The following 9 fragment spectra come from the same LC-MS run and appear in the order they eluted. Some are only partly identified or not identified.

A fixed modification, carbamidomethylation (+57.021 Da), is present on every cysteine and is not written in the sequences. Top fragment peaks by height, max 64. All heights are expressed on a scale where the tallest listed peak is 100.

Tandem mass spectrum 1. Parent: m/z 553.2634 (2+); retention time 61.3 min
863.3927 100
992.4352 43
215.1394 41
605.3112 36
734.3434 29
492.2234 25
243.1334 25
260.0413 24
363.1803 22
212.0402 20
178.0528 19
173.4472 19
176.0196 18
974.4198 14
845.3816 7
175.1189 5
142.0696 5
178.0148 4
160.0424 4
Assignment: LEEELEGMR
Confidence in the match: 99%
Lower-ranked matches: none in contention
Elemental formula: C45H76N12O18S
Theoretical neutral mass: 1104.5121 Da
Share of listed intensity explained: 75%
Bonds covered: 7 of 8
Marked peaks: 175.1189 = y1; 363.1803 = y3; 492.2234 = y4; 605.3112 = y5; 734.3434 = y6; 863.3927 = y7; 992.4352 = y8; 243.1334 = b2; 845.3816 = y7-H2O; 974.4198 = y8-H2O; 215.1394 = a2

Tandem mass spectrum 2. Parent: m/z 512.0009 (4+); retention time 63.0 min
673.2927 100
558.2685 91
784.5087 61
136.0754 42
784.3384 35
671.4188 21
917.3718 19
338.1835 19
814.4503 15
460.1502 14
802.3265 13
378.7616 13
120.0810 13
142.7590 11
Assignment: KKPGIFIPSCDEDGYYR
Confidence in the match: 90%
Lower-ranked matches: none in contention
Elemental formula: C92H137N23O28S
Theoretical neutral mass: 2043.9724 Da
Share of listed intensity explained: 92%
Bonds covered: 7 of 16
Marked peaks: 338.1835 = y2; 558.2685 = y4; 673.2927 = y5; 802.3265 = y6; 917.3718 = y7; 671.4188 = b6; 784.5087 = b7; 784.3384 = y6-H2O; 460.1502 = int(PSCD); 120.0810 = Imm-F; 136.0754 = Imm-Y

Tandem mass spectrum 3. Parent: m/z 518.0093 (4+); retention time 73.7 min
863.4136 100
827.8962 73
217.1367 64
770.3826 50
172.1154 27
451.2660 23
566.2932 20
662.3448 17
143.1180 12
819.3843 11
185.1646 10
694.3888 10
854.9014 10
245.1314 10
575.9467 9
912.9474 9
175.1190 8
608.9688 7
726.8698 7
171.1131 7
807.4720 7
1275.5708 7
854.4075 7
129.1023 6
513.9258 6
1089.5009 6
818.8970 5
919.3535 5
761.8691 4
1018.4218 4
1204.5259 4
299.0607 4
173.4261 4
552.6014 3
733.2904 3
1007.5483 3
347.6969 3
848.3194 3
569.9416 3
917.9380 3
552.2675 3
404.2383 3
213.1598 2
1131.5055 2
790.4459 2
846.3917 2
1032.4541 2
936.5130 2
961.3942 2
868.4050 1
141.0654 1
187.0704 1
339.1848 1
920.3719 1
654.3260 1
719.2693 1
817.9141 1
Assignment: MIVADSECRAELKDYLR
Confidence in the match: 99%
Lower-ranked matches: none in contention
Elemental formula: C87H145N25O29S2
Theoretical neutral mass: 2068.0081 Da
Share of listed intensity explained: 84%
Bonds covered: 13 of 16
Marked peaks: 175.1190 = y1; 451.2660 = y3; 566.2932 = y4; 694.3888 = y5; 347.6969 = y5 2+; 807.4720 = y6; 404.2383 = y6 2+; 936.5130 = y7; 1007.5483 = y8; 662.3448 = y10 2+; 726.8698 = y11 2+; 770.3826 = y12 2+; 513.9258 = y12 3+; 827.8962 = y13 2+; 552.2675 = y13 3+; 863.4136 = y14 2+; 575.9467 = y14 3+; 912.9474 = y15 2+; 608.9688 = y15 3+; 245.1314 = b2; 339.1848 = y5-NH3 2+; 790.4459 = y6-NH3; 761.8691 = y12-NH3 2+; 818.8970 = y13-H2O 2+; 819.3843 = y13-NH3 2+; 854.4075 = y14-H2O 2+; 854.9014 = y14-NH3 2+; 217.1367 = a2; 143.1180 = int(VA-CO); 171.1131 = int(VA); 185.1646 = int(IV-CO); 187.0704 = int(AD); 213.1598 = int(IV); 552.6014 = y13 3+ M+1

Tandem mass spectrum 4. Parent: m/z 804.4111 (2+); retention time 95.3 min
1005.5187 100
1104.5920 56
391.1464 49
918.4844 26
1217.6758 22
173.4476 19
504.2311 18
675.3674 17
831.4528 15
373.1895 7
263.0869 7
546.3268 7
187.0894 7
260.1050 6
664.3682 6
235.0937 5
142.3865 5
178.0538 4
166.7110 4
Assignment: MMQLVSSGVENALTK
Confidence in the match: 99%
Lower-ranked matches: none in contention
Elemental formula: C67H118N18O23S2
Theoretical neutral mass: 1606.8059 Da
Share of listed intensity explained: 90%
Bonds covered: 8 of 14
Marked peaks: 546.3268 = y5; 675.3674 = y6; 831.4528 = y8; 918.4844 = y9; 1005.5187 = y10; 1104.5920 = y11; 1217.6758 = y12; 263.0869 = b2; 391.1464 = b3; 504.2311 = b4; 664.3682 = y13-H2O 2+; 235.0937 = a2; 260.1050 = int(MQ); 373.1895 = int(MQL)

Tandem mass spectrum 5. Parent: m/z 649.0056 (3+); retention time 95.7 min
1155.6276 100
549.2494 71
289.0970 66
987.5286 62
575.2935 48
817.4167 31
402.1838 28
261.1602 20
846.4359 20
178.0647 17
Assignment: CQLFIQPAGILEHQYK
Confidence in the match: 90%
Lower-ranked matches: none in contention
Elemental formula: C89H137N23O24S
Theoretical neutral mass: 1943.9928 Da
Share of listed intensity explained: 92%
Bonds covered: 7 of 15
Marked peaks: 575.2935 = y4; 817.4167 = y6; 987.5286 = y8; 1155.6276 = y10; 289.0970 = b2; 402.1838 = b3; 549.2494 = b4; 261.1602 = int(LF)

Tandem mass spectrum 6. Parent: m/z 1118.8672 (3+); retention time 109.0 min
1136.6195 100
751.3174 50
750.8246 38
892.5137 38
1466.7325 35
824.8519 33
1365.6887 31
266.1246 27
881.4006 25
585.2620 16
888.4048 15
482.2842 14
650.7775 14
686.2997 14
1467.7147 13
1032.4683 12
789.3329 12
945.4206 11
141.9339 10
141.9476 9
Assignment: HQCSYLVGSHMAEFLQTGGDPEW[Oxidation]LLGLHR
Confidence in the match: 75%
Lower-ranked matches: HQCSYLVGSHMAEFLQTGGDP[Oxidation]EWLLGLHR (15%)
Too few site-determining ions to place the modification firmly.
Marked peaks, assuming the first: 482.2842 = y4; 1136.6195 = y9; 1365.6887 = y12; 1466.7325 = y13; 266.1246 = b2; 789.3329 = b6; 888.4048 = b7; 945.4206 = b8; 1032.4683 = b9; 585.2620 = b10 2+; 650.7775 = b11 2+; 686.2997 = b12 2+; 750.8246 = b13 2+

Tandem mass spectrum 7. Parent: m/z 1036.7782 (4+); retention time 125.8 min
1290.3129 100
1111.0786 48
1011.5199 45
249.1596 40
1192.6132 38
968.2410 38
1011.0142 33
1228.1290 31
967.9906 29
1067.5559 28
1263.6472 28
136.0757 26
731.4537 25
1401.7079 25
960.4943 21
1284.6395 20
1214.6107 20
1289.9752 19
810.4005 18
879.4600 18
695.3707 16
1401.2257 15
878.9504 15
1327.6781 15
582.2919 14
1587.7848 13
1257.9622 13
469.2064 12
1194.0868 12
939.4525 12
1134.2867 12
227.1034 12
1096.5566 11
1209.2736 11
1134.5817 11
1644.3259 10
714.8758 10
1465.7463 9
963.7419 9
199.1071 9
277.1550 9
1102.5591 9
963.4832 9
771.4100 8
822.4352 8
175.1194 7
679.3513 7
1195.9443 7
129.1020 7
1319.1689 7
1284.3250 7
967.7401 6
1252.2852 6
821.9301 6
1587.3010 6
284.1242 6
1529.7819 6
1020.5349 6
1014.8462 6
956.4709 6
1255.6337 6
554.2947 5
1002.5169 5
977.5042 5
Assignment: LYPEGGQLLDEKFQAAYSLTYNTIAMHSGVDTSVLRR
Confidence in the match: 99%
Lower-ranked matches: none in contention
Elemental formula: C184H287N49O58S
Theoretical neutral mass: 4143.0735 Da
Share of listed intensity explained: 58%
Bonds covered: 20 of 36
Marked peaks: 175.1194 = y1; 731.4537 = y6; 679.3513 = y12 2+; 714.8758 = y13 2+; 771.4100 = y14 2+; 821.9301 = y15 2+; 878.9504 = y16 2+; 960.4943 = y17 2+; 1011.0142 = y18 2+; 1067.5559 = y19 2+; 1111.0786 = y20 2+; 1192.6132 = y21 2+; 1228.1290 = y22 2+; 1263.6472 = y23 2+; 1327.6781 = y24 2+; 1401.2257 = y25 2+; 1529.7819 = y27 2+; 1587.3010 = y28 2+; 1214.6107 = y33 3+; 1289.9752 = y35 3+; 967.7401 = y35 4+; 277.1550 = b2; 1002.5169 = y18-NH3 2+; 1102.5591 = y20-NH3 2+; 1319.1689 = y24-NH3 2+; 249.1596 = a2; 199.1071 = int(PE-CO); 227.1034 = int(PE); 284.1242 = int(PEG); 469.2064 = int(PEGGQ); 582.2919 = int(PEGGQL); 136.0757 = Imm-Y; 822.4352 = y15 2+ M+1; 879.4600 = y16 2+ M+1; 1011.5199 = y18 2+ M+1

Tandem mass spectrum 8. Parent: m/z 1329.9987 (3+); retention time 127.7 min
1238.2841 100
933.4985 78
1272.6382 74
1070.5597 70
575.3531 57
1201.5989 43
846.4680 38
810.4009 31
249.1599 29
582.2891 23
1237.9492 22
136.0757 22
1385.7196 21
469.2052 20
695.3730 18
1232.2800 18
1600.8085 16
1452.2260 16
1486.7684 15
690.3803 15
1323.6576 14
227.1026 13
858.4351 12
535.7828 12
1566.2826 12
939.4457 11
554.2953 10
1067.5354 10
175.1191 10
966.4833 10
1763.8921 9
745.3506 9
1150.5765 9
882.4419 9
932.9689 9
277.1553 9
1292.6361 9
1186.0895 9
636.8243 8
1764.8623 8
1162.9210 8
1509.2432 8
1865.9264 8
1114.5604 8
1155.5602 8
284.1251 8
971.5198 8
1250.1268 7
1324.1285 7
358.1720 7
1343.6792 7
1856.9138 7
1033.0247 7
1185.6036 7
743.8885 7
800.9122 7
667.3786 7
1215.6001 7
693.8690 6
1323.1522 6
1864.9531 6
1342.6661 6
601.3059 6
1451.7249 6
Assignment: LYPEGGQLLDEKFQAAYSLTYNTIAMHSGVDTSVLR
Confidence in the match: 99%
Lower-ranked matches: none in contention
Elemental formula: C178H275N45O57S
Theoretical neutral mass: 3986.9724 Da
Share of listed intensity explained: 71%
Bonds covered: 23 of 35
Marked peaks: 175.1191 = y1; 575.3531 = y5; 690.3803 = y6; 846.4680 = y8; 933.4985 = y9; 1070.5597 = y10; 535.7828 = y10 2+; 1201.5989 = y11; 601.3059 = y11 2+; 1272.6382 = y12; 636.8243 = y12 2+; 1385.7196 = y13; 1486.7684 = y14; 743.8885 = y14 2+; 1600.8085 = y15; 800.9122 = y15 2+; 1763.8921 = y16; 882.4419 = y16 2+; 932.9689 = y17 2+; 1033.0247 = y19 2+; 1114.5604 = y20 2+; 1185.6036 = y22 2+; 1323.1522 = y24 2+; 1451.7249 = y26 2+; 1509.2432 = y27 2+; 1237.9492 = y34 3+; 277.1553 = b2; 745.3506 = b7; 858.4351 = b8; 971.5198 = b9; 1215.6001 = b11; 1343.6792 = b12; 1186.0895 = b21-NH3 2+; 249.1599 = a2; 227.1026 = int(PE); 284.1251 = int(PEG); 469.2052 = int(PEGGQ); 582.2891 = int(PEGGQL); 136.0757 = Imm-Y; 1323.6576 = y24 2+ M+1; 1452.2260 = y26 2+ M+1

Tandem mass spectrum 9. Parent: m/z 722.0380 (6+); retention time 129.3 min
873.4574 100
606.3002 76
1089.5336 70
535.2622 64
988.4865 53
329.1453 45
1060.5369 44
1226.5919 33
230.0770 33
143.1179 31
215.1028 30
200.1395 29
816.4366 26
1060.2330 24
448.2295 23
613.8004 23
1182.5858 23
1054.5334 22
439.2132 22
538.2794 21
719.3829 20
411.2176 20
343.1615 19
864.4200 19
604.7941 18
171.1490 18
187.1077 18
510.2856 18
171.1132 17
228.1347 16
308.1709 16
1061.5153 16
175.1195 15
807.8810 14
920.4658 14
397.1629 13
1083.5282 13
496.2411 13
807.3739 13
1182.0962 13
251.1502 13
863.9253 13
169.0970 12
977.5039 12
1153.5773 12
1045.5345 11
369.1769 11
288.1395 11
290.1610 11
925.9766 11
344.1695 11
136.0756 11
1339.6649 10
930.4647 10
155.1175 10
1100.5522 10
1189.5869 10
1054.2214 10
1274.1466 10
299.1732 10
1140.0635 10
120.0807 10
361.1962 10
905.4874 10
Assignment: VDNLAVVMGLHPDYFTSFWRLHYLLLHTDGPLASSWR
Confidence in the match: 90%
Lower-ranked matches: none in contention
Elemental formula: C203H296N52O52S
Theoretical neutral mass: 4326.1837 Da
Share of listed intensity explained: 65%
Bonds covered: 14 of 36
Marked peaks: 175.1195 = y1; 361.1962 = y2; 448.2295 = y3; 535.2622 = y4; 606.3002 = y5; 719.3829 = y6; 816.4366 = y7; 873.4574 = y8; 988.4865 = y9; 1089.5336 = y10; 1226.5919 = y11; 613.8004 = y11 2+; 1339.6649 = y12; 215.1028 = b2; 329.1453 = b3; 344.1695 = y2-NH3; 604.7941 = y11-H2O 2+; 496.2411 = b5-NH3; 187.1077 = a2; 143.1179 = int(AV-CO); 171.1132 = int(AV); 200.1395 = int(NL-CO); 228.1347 = int(NL); 230.0770 = int(DN); 251.1502 = int(LH); 288.1395 = int(VMG); 299.1732 = int(NLA); 308.1709 = int(GLH); 343.1615 = int(DNL); 439.2132 = int(MGLH); 120.0807 = Imm-F; 136.0756 = Imm-Y

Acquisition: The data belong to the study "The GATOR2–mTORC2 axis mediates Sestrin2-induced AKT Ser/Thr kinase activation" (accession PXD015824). The sample derives from Homo sapiens. Conditions of this sample: strain: HepG2; material: cell lysate; extract: anti-Flag pull-down; time: 24 h after adenovirus. Digestion protease: trypsin. Fragmentation: HCD; instrument: Orbitrap Fusion.